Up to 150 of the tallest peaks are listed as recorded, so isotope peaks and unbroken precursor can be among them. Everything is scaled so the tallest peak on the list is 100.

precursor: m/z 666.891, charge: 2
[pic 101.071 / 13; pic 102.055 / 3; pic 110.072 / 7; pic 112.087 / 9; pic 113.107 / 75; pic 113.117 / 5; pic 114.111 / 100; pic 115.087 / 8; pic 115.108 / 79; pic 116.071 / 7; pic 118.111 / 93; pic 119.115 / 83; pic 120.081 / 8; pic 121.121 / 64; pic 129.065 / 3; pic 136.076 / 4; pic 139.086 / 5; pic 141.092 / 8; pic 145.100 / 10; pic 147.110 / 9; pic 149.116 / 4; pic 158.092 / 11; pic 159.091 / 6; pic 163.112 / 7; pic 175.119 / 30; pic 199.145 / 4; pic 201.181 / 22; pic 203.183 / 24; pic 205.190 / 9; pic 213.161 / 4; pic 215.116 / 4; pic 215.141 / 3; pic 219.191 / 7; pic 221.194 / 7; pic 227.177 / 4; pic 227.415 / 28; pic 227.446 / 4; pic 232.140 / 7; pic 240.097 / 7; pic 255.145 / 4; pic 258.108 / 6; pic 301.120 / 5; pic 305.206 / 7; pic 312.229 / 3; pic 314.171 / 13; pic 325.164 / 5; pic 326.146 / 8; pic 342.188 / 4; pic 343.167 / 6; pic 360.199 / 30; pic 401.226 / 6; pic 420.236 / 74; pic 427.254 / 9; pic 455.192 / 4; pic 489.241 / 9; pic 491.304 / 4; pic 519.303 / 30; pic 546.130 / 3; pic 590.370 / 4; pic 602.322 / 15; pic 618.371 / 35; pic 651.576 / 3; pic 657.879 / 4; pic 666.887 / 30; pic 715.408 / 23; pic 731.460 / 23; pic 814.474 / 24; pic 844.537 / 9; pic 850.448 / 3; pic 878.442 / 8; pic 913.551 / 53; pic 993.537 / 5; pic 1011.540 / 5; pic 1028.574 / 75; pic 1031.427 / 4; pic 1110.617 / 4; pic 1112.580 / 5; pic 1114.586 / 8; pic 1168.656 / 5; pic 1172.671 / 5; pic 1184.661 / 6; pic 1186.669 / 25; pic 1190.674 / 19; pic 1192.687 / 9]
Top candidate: [iTRAQ8plex]-DVVLLEQGR - 99%
Elemental formula: C51[13C]7H101N16[15N]O18
Theoretical neutral mass: 1331.7716 Da
Explained intensity: 69%
Residues whose order the peaks leave open: none
Interpreted peaks: y1 (175.119), y2 (232.140), y3 (360.199), y4 (489.241), y5 (602.322), y6 (715.408), y7 (814.474), y8 (913.551), b1 (420.236), b2 (519.303), b3 (618.371), b4 (731.460), b5 (844.537), y1-NH3 (158.092), y2-NH3 (215.116), y3-H2O (342.188), y3-NH3 (343.167), a2 (491.304), a3 (590.370), precursor-H2O++ (657.879), precursor++ (666.887), int. VV (199.145), int. VL (213.161), int. LL (227.177), int. EQ-H2O (240.097), int. EQ (258.108), int. VVL (312.229), Imm-Q (101.071), Imm-E (102.055), Imm-R-NH3 (112.087), tag reporter (113.107), tag reporter (113.117), tag reporter (114.111), tag reporter (115.108), tag reporter (118.111), tag reporter (119.115), tag reporter (121.121)

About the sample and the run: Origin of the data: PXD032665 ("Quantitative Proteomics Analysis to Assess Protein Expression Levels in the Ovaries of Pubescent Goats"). Organism(s): Capra hircus. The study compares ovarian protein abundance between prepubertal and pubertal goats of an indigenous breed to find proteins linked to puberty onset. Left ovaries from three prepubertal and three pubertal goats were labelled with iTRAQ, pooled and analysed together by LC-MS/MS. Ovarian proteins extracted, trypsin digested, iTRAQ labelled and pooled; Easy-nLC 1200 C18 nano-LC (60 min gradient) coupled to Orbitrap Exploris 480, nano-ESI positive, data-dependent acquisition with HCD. Experimental condition: strain: Anhui white goat; material: ovary; itraq mix: prepubertal and pubertal ovaries. Proteolytic enzyme: trypsin.